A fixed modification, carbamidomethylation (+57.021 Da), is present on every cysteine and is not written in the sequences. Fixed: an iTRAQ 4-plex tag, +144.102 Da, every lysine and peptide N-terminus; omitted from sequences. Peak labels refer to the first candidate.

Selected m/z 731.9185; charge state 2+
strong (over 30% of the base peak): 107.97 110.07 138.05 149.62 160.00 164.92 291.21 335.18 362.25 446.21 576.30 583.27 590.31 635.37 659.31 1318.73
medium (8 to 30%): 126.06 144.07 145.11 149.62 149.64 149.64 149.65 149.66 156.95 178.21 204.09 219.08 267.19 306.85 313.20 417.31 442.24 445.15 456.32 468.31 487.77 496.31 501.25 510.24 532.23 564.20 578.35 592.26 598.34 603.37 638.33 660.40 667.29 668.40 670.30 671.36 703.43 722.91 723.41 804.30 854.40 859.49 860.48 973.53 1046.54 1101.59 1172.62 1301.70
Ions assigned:
y1 +K: 291.21
y2 +A: 362.25
y7: 860.48
y9 +GE: 1046.54
b1 +K: 417.31
b3 +GE: 603.37
b4 +G: 660.40
b6 +AQ: 859.49
b7 +N: 973.53
b8 +Q: 1101.59
b9 +A: 1172.62
b2-H2O: 456.32
prec-H2O++: 722.91
prec-NH3++: 723.41
whole tag: 145.11
Plausible peptides:
1. KGEGAQNQAK: firm, 99%
Monoisotopic mass: 1461.8265 Da
Backbone bonds with an ion: 7 of 9
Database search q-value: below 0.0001
Protein: Ribosome-binding protein 1 (Rrbp1, Q99PL5)
Protein's organism: Mus musculus
Observed mass: 1461.822 Da

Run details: Sample organism: Mus musculus. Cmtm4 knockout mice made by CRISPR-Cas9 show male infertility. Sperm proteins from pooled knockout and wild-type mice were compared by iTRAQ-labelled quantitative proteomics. The sample: material: sperm; itraq mix: Cmtm4 knockout and wild type. Proteolysis: trypsin. Measurements were performed with Q Exactive as the instrument.